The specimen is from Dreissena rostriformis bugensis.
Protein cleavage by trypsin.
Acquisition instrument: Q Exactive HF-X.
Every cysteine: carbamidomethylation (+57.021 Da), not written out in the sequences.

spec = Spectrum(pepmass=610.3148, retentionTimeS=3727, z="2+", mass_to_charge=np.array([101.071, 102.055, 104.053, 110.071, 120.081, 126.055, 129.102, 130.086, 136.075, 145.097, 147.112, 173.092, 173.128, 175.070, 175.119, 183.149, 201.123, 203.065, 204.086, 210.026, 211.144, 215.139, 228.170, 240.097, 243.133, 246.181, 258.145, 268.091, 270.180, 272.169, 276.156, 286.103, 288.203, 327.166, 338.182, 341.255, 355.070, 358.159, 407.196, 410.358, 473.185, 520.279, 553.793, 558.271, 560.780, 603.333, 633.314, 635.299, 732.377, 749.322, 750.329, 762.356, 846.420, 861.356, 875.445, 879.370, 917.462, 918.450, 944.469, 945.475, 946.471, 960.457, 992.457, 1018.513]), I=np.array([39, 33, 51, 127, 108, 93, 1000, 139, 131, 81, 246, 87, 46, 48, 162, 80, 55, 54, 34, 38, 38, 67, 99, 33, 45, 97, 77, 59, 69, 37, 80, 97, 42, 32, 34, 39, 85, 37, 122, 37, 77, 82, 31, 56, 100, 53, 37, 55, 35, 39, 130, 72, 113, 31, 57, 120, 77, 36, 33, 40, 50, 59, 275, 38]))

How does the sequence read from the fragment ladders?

A neutral mass of 1218.615 Da follows from the precursor at m/z 610.3148 with charge 2+.

y series, reading in from the C-terminus, initial value water plus a proton (19.018):
y1 147.112: +128.094 = K
y2 276.156: +129.044 = E
y3 407.196: +131.040 = M
y4 520.279: +113.083 = L/I
y5 635.299: +115.020 = D
y6 750.329: +115.030 = D
y7 879.370: +129.041 = E
y8 992.457: +113.087 = L/I
Last y ion to MH+: 227.17 = a mass that would fit K + V

The b-ion series, read from the N-terminus, with a start of 1.007 (one proton):
b2 228.170: +227.163 = a mass that would fit K + V
b3 341.255: +113.085 = L/I
b? 944.469: +603.214 = unidentified residues
From the last b ion to the whole peptide (MH+, less water): 257.14 = a mass that would fit E + K, or R + T

Sequence with mass gaps: [gap 227.163]LEDDLMEK. Leu and Ile weigh the same, so both are written L.

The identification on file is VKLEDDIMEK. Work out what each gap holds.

VK weighs 227.163, for the gap of 227.163.
The peptide's calculated mass is 1218.617 Da.

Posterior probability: 0.99
Peak identities:
  102.06 E immonium
  104.05 M immonium
  129.10 y1-H2O
  130.09 y1-NH3
  147.11 y1
  211.14 b2-NH3
  228.17 b2
  258.15 y2-H2O
  276.16 y2
  341.26 b3
  358.16 int. LED
  407.20 y3
  473.19 int. LEDD
  520.28 y4
  560.78 y9^2
  635.30 y5
  750.33 y6
  861.36 y7-H2O
  879.37 y7
  944.47 b8
  992.46 y8